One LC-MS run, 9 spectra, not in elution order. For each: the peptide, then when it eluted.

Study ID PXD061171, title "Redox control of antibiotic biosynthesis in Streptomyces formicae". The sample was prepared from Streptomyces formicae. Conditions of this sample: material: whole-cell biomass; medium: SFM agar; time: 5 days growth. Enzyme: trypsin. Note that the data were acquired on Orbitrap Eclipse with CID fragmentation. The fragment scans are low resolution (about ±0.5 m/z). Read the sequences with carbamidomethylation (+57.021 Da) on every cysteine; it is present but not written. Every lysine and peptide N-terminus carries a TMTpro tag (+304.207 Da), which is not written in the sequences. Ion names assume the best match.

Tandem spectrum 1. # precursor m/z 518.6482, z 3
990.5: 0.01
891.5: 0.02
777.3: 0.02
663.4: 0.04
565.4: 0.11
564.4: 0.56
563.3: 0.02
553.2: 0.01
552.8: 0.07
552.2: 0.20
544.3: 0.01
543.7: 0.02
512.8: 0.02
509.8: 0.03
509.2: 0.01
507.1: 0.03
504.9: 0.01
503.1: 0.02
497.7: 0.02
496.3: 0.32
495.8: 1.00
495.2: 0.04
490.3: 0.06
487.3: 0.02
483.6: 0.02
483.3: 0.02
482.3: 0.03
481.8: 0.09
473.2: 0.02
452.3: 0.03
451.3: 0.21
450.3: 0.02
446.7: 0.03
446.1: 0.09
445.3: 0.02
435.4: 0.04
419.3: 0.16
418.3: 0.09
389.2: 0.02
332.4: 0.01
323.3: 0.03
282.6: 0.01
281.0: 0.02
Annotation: 451.3 [y1], 564.4 [y2], 419.3 [b1], 990.5 [b6], 495.8 [b6++], 552.2 [b7++], 446.1 [b5++ or y5++], 452.3 [y1 isotope], 565.4 [y2 isotope]
Peptide: NPFNNVIK
How sure: firm, 99%
Elution time: 73.2 minutes

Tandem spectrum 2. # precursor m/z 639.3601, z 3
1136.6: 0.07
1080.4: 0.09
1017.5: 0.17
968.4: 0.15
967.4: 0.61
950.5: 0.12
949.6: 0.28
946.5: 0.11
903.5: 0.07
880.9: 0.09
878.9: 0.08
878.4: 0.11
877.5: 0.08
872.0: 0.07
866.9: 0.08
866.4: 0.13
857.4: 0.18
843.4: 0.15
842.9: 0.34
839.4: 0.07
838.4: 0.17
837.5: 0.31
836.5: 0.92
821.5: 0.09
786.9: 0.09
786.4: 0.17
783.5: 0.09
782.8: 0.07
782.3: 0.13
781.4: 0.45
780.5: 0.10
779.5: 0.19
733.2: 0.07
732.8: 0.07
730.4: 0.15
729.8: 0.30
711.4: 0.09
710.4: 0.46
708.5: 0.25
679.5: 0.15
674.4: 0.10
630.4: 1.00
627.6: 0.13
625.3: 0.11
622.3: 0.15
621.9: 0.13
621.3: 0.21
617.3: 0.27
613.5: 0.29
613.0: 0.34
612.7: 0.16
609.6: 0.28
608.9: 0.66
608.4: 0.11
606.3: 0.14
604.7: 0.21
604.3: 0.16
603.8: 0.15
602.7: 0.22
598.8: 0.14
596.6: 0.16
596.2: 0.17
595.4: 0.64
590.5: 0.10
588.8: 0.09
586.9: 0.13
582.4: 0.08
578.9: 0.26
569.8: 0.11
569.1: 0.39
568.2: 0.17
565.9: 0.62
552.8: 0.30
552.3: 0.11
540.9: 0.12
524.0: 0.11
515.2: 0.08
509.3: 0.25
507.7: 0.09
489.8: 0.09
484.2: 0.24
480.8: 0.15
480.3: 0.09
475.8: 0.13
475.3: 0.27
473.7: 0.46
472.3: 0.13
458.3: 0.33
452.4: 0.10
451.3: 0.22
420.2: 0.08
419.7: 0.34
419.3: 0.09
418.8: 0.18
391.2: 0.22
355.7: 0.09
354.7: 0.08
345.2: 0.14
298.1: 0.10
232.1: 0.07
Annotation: 232.1 [y2], 345.2 [y3], 458.3 [y4], 595.4 [y5], 708.5 [y6], 779.5 [y7], 836.5 [y8], 418.8 [y8++], 949.6 [y9], 582.4 [b3], 710.4 [b5], 781.4 [b6], 967.4 [b8], 484.2 [b8++], 540.9 [b9++], 569.1 [b10++], 729.8 [b13++], 786.4 [b14++], 842.9 [b15++], 621.3 [b4-H2O], 475.3 [y9++ or b8-H2O++], 711.4 [b5 isotope], 780.5 [y7 isotope], 782.3 [b6 isotope], 837.5 [y8 isotope], 950.5 [y9 isotope], 968.4 [b8 isotope]
Peptide: GYGGAAGEIGALHLLGR
How sure: firm, 99%
Elution time: 80.0 minutes

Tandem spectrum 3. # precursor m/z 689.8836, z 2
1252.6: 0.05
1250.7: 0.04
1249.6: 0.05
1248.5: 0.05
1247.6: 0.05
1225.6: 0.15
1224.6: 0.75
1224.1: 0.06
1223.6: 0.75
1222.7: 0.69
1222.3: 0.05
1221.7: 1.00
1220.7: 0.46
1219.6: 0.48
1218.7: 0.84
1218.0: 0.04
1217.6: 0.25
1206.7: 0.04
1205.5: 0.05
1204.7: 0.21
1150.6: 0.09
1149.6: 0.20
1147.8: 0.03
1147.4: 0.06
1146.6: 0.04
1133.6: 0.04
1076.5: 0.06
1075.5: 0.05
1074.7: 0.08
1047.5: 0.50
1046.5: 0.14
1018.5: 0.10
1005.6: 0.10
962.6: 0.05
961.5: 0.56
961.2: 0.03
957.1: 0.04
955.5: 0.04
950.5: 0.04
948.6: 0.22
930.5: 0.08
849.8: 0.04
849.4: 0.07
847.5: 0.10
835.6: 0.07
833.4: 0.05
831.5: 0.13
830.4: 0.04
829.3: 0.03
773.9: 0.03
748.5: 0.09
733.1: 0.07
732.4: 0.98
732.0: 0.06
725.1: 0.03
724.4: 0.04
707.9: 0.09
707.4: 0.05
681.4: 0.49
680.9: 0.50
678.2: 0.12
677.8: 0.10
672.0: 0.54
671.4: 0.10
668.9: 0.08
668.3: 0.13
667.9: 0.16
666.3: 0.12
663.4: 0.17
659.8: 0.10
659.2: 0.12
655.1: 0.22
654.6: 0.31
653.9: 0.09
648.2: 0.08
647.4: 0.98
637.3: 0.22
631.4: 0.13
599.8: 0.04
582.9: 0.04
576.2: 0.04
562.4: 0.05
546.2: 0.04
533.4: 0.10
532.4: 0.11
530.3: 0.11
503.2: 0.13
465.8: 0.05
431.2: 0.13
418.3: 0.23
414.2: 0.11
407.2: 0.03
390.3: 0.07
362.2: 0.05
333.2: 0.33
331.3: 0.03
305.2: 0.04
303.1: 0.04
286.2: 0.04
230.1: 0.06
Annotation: 303.1 [y3], 431.2 [y5], 530.3 [y6], 631.4 [y7], 732.4 [y8], 847.5 [y9], 961.5 [y10], 418.3 [b1], 532.4 [b2], 647.4 [b3], 748.5 [b4], 849.4 [b5], 948.6 [b6], 1005.6 [b7], 1076.5 [b8], 1133.6 [b9], 1204.7 [b10], 286.2 [y3-NH3], 830.4 [y9-NH3], 831.5 [b5-H2O], 930.5 [b6-H2O], 390.3 [a1], 680.9 [prec-H2O++], 962.6 [y10 isotope], 1205.5 [b10 isotope]
Peptide: LNDTTVGAGAR
How sure: firm, 99%
Elution time: 49.0 minutes

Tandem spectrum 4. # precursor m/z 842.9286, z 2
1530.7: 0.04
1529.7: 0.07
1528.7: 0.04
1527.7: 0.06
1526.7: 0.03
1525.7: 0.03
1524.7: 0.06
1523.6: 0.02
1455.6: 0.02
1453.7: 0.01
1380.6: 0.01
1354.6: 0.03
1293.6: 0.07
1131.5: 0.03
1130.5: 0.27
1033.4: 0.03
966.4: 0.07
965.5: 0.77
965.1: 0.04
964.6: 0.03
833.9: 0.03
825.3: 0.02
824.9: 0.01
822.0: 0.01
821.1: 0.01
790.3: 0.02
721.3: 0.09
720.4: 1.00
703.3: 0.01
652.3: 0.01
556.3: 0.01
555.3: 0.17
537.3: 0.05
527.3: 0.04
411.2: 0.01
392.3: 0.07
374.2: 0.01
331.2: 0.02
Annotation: 331.2 [y3], 720.4 [y6], 1033.4 [y9], 1130.5 [y10], 1293.6 [y11], 392.3 [b1], 555.3 [b2], 965.5 [b6], 1354.6 [b9], 1453.7 [b10], 703.3 [y6-NH3], 537.3 [b2-H2O], 527.3 [a2], 833.9 [prec-H2O++], 556.3 [b2 isotope], 721.3 [y6 isotope], 966.4 [b6 isotope], 1131.5 [y10 isotope]
Peptide: SYPPTDPYEVGR
How sure: firm, 99%
Elution time: 57.9 minutes

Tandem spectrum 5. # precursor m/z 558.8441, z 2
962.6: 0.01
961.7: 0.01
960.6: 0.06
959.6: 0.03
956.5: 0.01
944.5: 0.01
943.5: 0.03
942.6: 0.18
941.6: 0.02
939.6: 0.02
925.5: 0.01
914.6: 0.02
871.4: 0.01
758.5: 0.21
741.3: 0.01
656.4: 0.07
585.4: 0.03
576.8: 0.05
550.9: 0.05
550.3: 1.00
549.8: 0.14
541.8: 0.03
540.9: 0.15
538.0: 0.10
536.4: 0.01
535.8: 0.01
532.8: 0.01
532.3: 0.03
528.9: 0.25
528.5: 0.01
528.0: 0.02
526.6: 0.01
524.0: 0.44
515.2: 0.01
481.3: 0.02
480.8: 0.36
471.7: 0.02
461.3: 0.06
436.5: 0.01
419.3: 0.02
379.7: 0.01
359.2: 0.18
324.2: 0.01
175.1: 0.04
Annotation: 175.1 [y1], 359.2 [y3], 585.4 [y5], 656.4 [y6], 461.3 [b1], 532.3 [b2], 758.5 [b4], 942.6 [b6], 914.6 [a6], 550.3 [prec-H2O++], 943.5 [b6 isotope]
Peptide: RAPELAR
How sure: good, 90%
Alternatives: RAPEALR, speculative, 5%
More than one sequence is compatible with the scan.
Elution time: 39.1 minutes

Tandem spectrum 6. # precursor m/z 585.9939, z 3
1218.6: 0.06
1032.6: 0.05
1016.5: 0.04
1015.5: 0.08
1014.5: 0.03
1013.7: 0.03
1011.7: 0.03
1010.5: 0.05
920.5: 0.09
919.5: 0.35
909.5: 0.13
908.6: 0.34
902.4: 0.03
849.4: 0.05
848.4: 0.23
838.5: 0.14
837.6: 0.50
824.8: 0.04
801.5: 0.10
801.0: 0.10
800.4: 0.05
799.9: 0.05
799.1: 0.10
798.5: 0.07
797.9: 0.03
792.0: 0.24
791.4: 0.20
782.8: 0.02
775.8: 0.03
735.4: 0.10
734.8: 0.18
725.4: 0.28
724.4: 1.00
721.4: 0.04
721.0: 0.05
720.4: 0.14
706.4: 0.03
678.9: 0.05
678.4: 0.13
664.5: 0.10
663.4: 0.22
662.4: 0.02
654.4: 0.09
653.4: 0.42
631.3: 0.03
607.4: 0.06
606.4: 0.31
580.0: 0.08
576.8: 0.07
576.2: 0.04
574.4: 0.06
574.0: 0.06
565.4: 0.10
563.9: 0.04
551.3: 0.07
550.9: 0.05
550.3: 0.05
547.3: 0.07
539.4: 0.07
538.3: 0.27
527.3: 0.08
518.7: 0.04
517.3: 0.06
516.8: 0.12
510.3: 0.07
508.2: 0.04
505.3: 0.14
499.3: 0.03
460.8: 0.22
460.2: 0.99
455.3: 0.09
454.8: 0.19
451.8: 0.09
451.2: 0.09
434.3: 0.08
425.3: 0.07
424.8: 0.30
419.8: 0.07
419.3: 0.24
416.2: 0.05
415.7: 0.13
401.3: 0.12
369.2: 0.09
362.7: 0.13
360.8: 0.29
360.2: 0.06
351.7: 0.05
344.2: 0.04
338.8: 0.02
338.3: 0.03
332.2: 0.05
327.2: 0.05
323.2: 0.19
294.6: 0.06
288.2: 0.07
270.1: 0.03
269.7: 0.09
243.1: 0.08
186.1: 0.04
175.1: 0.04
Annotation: 175.1 [y1], 288.2 [y2], 401.3 [y3], 538.3 [y4], 269.7 [y4++], 653.4 [y5], 724.4 [y6], 362.7 [y6++], 837.6 [y7], 419.3 [y7++], 908.6 [y8], 454.8 [y8++], 547.3 [y10++], 434.3 [b1], 505.3 [b2], 606.4 [b3], 663.4 [b4], 720.4 [b5], 360.8 [b5++], 848.4 [b6], 424.8 [b6++], 919.5 [b7], 460.2 [b7++], 1032.6 [b8], 516.8 [b8++], 1218.6 [b10], 678.4 [b11++], 734.8 [b12++], 791.4 [b13++], 706.4 [y6-H2O], 451.2 [b7-H2O++], 539.4 [y4 isotope], 607.4 [b3 isotope], 654.4 [y5 isotope], 664.5 [b4 isotope], 725.4 [y6 isotope], 838.5 [y7 isotope], 849.4 [b6 isotope], 909.5 [y8 isotope], 920.5 [b7 isotope]
Peptide: EATGGQALADHLLR
How sure: firm, 99%
Elution time: 65.0 minutes

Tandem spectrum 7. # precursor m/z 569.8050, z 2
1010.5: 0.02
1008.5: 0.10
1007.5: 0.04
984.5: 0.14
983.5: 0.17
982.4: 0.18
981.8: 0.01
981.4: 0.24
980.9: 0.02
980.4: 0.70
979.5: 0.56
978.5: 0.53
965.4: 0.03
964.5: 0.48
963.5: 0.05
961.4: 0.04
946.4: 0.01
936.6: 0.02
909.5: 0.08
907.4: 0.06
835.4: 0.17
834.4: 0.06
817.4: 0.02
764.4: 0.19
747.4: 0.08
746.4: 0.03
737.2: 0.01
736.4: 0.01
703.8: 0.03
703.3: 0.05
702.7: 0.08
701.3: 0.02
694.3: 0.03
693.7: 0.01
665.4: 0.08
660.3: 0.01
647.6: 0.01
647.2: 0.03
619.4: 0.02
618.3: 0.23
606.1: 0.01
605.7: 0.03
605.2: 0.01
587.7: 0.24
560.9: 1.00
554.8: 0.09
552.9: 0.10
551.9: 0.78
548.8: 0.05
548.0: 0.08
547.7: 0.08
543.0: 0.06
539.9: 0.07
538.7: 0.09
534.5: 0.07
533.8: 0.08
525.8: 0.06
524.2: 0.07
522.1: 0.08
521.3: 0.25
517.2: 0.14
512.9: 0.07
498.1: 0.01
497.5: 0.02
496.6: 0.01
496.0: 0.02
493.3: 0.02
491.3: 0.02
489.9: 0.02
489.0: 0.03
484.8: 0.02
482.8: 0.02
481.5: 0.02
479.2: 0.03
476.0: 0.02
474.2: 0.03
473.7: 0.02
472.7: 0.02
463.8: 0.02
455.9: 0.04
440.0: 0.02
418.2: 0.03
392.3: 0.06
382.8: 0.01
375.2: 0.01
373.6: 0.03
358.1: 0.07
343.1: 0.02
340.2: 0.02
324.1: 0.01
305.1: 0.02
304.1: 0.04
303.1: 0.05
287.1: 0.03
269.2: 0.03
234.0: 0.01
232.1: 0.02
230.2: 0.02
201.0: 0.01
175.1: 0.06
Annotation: 175.1 [y1], 304.1 [y2], 474.2 [y4], 618.3 [y6], 747.4 [y7], 392.3 [b1], 521.3 [b2], 665.4 [b4], 764.4 [b5], 835.4 [b6], 964.5 [b7], 287.1 [y2-NH3], 358.1 [y3-NH3], 647.2 [b4-H2O], 746.4 [b5-H2O], 493.3 [a2], 560.9 [prec-H2O++], 522.1 [b2 isotope], 619.4 [y6 isotope], 965.4 [b7 isotope]
Peptide: SEGSVAER
How sure: firm, 99%
Elution time: 30.5 minutes

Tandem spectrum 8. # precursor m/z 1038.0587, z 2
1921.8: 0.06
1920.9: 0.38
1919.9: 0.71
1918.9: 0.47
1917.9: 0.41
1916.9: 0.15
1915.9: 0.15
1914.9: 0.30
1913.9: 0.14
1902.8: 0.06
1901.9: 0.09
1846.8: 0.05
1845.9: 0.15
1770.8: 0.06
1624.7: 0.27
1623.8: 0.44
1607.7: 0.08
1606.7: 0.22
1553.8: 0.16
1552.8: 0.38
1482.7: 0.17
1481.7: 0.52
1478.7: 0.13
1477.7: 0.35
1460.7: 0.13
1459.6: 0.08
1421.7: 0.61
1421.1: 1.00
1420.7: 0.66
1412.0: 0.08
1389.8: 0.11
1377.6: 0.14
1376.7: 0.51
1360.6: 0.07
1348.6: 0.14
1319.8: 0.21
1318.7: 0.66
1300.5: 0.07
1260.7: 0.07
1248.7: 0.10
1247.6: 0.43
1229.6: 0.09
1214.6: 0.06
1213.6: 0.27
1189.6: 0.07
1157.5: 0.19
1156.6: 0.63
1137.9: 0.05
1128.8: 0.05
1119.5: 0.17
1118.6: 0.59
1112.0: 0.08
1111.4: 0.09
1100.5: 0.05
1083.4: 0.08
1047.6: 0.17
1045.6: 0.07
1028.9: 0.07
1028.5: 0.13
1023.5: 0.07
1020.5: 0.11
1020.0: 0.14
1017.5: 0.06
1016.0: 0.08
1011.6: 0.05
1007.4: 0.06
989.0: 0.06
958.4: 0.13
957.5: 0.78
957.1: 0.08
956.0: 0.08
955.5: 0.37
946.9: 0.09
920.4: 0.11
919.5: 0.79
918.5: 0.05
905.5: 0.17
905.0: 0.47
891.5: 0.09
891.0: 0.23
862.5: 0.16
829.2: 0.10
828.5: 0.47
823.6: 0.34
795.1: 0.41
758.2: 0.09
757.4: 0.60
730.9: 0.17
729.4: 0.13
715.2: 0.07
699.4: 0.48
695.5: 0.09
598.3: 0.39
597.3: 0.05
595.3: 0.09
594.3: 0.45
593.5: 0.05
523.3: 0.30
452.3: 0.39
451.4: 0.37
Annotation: 451.4 [y1], 598.3 [y2], 699.4 [y3], 862.5 [y4], 919.5 [y5], 1047.6 [y6], 1118.6 [y7], 1247.6 [y8], 1318.7 [y9], 1481.7 [y10], 1552.8 [y11], 1623.8 [y12], 452.3 [b1], 523.3 [b2], 594.3 [b3], 757.4 [b4], 828.5 [b5], 957.5 [b6], 1028.5 [b7], 1156.6 [b8], 1213.6 [b9], 1376.7 [b10], 1477.7 [b11], 1100.5 [y7-H2O], 1229.6 [y8-H2O], 1459.6 [b11-H2O], 1460.7 [b11-NH3], 1606.7 [b12-H2O], 729.4 [a4], 1348.6 [a10], 595.3 [b3 isotope], 758.2 [b4 isotope], 920.4 [y5 isotope], 958.4 [b6 isotope], 1119.5 [y7 isotope], 1157.5 [b8 isotope], 1214.6 [b9 isotope], 1248.7 [y8 isotope], 1319.8 [y9 isotope], 1377.6 [b10 isotope], 1478.7 [b11 isotope], 1482.7 [y10 isotope], 1553.8 [y11 isotope]
Peptide: FAAYAEAQGYTFK
How sure: firm, 99%
Elution time: 81.4 minutes

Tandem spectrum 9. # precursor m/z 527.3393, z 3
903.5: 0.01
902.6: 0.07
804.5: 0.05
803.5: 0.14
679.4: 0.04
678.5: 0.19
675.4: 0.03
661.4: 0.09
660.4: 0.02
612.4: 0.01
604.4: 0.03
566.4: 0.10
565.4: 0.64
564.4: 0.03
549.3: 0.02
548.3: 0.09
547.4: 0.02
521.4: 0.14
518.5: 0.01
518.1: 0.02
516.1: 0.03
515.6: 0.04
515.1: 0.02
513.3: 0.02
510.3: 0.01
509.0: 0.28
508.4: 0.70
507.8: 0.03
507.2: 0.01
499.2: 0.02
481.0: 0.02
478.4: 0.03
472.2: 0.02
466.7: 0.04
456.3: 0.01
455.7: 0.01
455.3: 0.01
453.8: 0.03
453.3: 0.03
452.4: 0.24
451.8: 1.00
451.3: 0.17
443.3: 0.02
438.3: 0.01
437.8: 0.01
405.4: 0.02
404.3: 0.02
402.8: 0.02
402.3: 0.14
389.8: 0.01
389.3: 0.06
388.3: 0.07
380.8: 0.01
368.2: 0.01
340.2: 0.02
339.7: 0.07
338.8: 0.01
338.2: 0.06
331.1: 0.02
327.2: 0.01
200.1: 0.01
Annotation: 451.3 [y1], 678.5 [y3], 339.7 [y3++], 404.3 [b1], 604.4 [b3], 675.4 [b4], 338.2 [b4++], 803.5 [b5], 402.3 [b5++], 902.6 [b6], 451.8 [b6++], 508.4 [b7++], 547.4 [y2-H2O], 548.3 [y2-NH3], 660.4 [y3-H2O], 661.4 [y3-NH3], 565.4 [y2 or b8++], 521.4 [prec-H2O+++], 549.3 [y2-NH3 isotope], 679.4 [y3 isotope], 804.5 [b5 isotope], 903.5 [b6 isotope]
Peptide: VSLAQVLNK
How sure: firm, 99%
Elution time: 81.3 minutes